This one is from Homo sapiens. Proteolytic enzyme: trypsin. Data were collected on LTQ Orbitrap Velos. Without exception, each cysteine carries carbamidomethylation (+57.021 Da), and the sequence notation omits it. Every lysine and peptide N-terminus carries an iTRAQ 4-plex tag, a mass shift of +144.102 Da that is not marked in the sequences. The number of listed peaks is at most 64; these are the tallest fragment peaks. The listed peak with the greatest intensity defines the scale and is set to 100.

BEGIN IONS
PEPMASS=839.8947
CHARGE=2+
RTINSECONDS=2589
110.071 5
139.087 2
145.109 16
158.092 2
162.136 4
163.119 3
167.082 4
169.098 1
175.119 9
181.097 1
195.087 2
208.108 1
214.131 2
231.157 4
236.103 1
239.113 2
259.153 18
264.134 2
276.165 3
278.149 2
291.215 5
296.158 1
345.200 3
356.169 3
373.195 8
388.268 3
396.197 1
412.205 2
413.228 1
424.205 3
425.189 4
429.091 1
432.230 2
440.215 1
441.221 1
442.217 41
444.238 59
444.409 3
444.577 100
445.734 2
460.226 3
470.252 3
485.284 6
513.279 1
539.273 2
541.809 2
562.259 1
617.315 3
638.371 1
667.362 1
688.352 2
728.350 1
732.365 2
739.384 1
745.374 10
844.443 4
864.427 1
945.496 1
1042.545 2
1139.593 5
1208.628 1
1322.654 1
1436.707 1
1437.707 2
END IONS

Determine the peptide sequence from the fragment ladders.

Given a precursor m/z of 839.8947 and a charge of 2+, the neutral mass equals 1677.775 Da.

y series | from C-terminus | start H2O + H+ (19.018):
y1 175.119: +156.101 = R
y2 276.165: +101.046 = T
y3 413.228: +137.063 = H
y4 470.252: +57.024 = G
y5 617.315: +147.063 = F
y6 688.352: +71.037 = A
y7 745.374: +57.022 = G
y8 844.443: +99.069 = V
y9 945.496: +101.053 = T
y10 1042.545: +97.049 = P
y11 1139.593: +97.048 = P
From the final y ion to the whole peptide (MH+): 539.19 = a gap, not read here

Take a proton (1.007) as the start and read the b series from the N-terminus:
b1 259.153: +258.146 = N with the terminal +144.10
b2 373.195: +114.042 = N

Across the two ladders, b 373.195 to the complement of y 1139.593: 167.00 = S(+79.97)

matched_peptide = NNS(ph)PPTVGAFGHTR; calculated_mass = 1677.775 Da.

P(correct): 99%
Matched peaks:
- imm. H, 110.071
- tag ion, 145.109
- y1-NH3, 158.092
- y1, 175.119
- a1, 231.157
- b1, 259.153
- y2, 276.165
- PPT-H2O internal, 278.149
- PPT internal, 296.158
- a2, 345.200
- b2-NH3, 356.169
- b2, 373.195
- y3-NH3, 396.197
- y3, 413.228
- b3-H3PO4, 442.217
- y4, 470.252
- b4-H3PO4, 539.273
- y5, 617.315
- y6, 688.352
- y7-NH3, 728.350
- y7, 745.374
- y8, 844.443
- y9, 945.496
- y10, 1042.545
- y11, 1139.593
- y12-H3PO4, 1208.628
- y13-H3PO4, 1322.654